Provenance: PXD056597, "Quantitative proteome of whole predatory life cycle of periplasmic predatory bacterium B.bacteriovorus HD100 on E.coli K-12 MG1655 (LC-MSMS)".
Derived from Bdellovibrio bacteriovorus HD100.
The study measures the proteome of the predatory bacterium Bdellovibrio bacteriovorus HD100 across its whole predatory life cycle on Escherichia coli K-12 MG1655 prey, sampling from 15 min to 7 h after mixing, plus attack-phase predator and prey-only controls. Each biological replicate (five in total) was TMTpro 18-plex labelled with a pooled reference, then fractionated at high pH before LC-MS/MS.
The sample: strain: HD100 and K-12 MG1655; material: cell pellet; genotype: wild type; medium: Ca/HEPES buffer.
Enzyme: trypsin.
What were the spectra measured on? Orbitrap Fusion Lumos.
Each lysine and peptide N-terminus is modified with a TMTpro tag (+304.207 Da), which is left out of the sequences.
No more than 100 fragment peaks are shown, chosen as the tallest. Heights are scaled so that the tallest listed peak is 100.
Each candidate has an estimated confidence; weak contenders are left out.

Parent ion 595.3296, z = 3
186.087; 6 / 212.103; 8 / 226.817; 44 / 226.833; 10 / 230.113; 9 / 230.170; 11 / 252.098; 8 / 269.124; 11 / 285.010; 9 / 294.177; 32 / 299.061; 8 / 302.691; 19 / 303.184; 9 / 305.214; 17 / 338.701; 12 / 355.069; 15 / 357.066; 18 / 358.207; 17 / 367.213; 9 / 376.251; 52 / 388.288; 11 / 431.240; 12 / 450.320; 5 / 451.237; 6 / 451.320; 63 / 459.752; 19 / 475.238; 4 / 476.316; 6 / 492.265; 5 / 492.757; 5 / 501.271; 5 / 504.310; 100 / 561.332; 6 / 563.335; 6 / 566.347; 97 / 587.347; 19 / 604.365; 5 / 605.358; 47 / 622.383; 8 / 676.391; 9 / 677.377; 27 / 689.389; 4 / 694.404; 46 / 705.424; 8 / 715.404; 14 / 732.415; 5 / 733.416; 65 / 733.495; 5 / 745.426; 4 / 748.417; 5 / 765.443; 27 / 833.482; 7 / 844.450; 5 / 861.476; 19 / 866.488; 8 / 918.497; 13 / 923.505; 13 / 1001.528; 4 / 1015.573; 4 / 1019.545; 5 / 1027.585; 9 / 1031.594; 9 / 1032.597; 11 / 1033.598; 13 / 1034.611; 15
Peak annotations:
504.310	b2
566.347	y2
733.416	b4
451.320	y1
376.251	b1
605.358	b3
694.404	y3
765.443	y4
677.377	y3-NH3
861.476	b5
587.347	b3-H2O
305.214	tag ion
715.404	b4-H2O
923.505	y6
918.497	b6
338.701	y3-H2O²⁺
230.113	int(QT)
676.391	y3-H2O
212.103	int(QT-H2O)
866.488	y5
705.424	a4
833.482	a5
186.087	int(QG)
476.316	a2
844.450	b5-NH3
748.417	y4-NH3
1019.545	b7
1001.528	b7-H2O
Sequences that fit:
#1 AQTQQGTAQDK (very high, 99%)
Mods: only the fixed ones; Molecular formula: C62[13C]14H128N18[15N]4O26; Theoretical neutral mass: 1782.9721 Da; Error: -2.9 ppm; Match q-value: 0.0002; Source protein: EcxA zinc-binding domain-containing protein (Bd3137, Q6MIL8); Position in protein: 825-835; Organism: Bdellovibrio bacteriovorus; Order not fixed by the main ion series: none